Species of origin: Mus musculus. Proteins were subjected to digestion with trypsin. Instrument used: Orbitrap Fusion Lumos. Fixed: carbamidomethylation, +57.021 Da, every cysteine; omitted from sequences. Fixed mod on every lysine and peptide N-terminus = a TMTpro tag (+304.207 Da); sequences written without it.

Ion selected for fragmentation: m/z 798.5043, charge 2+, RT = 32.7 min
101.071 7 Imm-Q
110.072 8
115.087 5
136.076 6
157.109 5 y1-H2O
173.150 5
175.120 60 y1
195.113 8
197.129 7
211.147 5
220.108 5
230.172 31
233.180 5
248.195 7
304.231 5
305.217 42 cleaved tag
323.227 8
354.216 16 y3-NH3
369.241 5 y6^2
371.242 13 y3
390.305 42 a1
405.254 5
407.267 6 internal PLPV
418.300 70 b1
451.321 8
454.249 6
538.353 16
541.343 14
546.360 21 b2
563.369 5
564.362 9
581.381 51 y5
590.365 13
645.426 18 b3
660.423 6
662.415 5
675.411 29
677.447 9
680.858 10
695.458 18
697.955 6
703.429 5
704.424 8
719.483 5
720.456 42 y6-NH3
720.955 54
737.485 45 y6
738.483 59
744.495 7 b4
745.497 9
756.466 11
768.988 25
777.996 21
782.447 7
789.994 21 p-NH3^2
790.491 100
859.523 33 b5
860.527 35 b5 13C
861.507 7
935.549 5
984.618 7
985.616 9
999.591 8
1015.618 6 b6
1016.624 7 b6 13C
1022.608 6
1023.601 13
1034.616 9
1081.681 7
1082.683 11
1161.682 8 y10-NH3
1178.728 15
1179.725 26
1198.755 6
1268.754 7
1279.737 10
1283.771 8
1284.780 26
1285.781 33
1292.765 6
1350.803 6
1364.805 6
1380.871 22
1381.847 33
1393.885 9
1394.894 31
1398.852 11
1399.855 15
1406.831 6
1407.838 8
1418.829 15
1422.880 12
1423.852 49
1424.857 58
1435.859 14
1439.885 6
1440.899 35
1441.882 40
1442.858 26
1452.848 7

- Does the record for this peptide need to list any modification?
  No, nothing to report.

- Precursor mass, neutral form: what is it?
  Mass (neutral) 1594.994 Da, computed as (m/z − 1.00728) × 2.

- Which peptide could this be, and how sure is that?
  * LQVVDRPLPVR [99%]

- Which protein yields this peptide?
  Fatty acid synthase (Fasn, P19096), residues 374 to 384.

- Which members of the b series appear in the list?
  b1, b2, b3, b4, b5 and b6.